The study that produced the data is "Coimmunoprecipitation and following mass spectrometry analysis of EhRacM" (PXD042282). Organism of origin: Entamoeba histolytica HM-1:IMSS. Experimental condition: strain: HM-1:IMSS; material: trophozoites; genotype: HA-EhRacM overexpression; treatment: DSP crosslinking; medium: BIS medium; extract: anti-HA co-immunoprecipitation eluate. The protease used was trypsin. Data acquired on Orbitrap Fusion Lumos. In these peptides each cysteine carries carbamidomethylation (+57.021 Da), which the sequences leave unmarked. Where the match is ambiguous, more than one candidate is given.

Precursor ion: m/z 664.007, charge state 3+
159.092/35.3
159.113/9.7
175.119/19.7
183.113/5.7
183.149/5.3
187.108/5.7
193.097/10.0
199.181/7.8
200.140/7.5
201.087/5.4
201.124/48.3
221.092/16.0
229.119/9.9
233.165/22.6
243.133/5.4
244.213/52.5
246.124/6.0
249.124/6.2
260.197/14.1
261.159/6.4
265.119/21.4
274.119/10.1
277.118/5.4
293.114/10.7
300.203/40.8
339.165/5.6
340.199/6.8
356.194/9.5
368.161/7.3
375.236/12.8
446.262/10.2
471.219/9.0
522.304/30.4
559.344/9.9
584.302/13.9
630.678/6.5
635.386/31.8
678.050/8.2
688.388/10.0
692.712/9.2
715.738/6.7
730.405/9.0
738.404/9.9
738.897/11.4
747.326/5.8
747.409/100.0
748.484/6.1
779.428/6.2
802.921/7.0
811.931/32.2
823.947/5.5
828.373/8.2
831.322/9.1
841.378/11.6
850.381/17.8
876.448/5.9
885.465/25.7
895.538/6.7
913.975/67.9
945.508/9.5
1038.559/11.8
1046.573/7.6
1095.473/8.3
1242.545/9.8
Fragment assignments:
175.119,y1
375.236,y3
522.304,y4
635.386,y5
895.538,y7
747.409,y12++
811.931,y13++
885.465,y14++
913.975,y15++
221.092,b2
368.161,b3
1095.473,b9
1242.545,b10
738.404,y12-H2O++
738.897,y12-NH3++
802.921,y13-H2O++
193.097,a2
183.113,int LS-H2O
201.124,int LS
233.165,int FL-CO
249.124,int FE-CO
261.159,int FL
277.118,int FE
Suggested sequence: YGFEPTRDEFLLFLSR
Confidence: 0.99
Modified residues: none
Formula: C94H136N22O26
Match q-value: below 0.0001
Source protein: VWFA domain-containing protein (EHI_081290, C4M5B4)
Species: Entamoeba histolytica